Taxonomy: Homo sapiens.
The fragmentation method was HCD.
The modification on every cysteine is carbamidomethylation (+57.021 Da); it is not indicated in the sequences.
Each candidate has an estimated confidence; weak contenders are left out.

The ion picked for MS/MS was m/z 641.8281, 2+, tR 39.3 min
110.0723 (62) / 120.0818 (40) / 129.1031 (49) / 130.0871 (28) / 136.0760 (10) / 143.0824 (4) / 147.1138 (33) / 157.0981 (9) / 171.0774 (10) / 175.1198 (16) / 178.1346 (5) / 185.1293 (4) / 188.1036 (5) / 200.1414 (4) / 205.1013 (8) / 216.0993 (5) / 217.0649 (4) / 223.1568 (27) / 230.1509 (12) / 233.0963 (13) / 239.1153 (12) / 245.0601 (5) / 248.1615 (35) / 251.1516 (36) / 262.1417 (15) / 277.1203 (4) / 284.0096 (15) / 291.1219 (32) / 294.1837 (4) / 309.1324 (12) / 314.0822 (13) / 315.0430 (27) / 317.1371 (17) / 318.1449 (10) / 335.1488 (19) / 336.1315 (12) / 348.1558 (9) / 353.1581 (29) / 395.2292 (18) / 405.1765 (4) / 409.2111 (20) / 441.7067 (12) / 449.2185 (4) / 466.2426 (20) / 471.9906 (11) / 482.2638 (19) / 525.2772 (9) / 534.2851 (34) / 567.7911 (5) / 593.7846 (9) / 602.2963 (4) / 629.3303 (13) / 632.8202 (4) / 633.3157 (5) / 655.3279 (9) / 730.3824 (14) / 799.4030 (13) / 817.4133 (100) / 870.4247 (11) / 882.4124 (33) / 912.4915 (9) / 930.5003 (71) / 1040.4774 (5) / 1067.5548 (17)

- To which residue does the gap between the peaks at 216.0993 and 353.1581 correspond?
  The match is histidine (H): gap 137.0588, residue mass 137.0589.

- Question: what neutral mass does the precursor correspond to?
  The neutral mass is 1281.642 Da, from (m/z − 1.00728) × 2.

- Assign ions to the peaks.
  147.1138 y1, 248.1615 y2, 395.2292 y3, 482.2638 y4, 629.3303 y5, 730.3824 y6, 817.4133 y7, 409.2111 y7++, 930.5003 y8, 1067.5548 y9, 534.2851 y9++, 216.0993 b2, 353.1581 b3, 466.2426 b4, 129.1031 y1-H2O, 130.0871 y1-NH3, 230.1509 y2-H2O, 799.4030 y7-H2O, 912.4915 y8-H2O, 525.2772 y9-H2O++, 335.1488 b3-H2O, 336.1315 b3-NH3, 449.2185 b4-NH3, 870.4247 b8-H2O, 188.1036 a2, 632.8202 precursor-H2O++, 633.3157 precursor-NH3++, 223.1568 internal HL-CO, 239.1153 internal TH, 251.1516 internal HL, 110.0723 H immonium, 120.0818 F immonium

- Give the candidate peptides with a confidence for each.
  NTHLSTFSFTK (confidence 0.99)

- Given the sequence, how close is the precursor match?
  That is an error of +4.9 ppm, since the calculated m/z is 641.8250.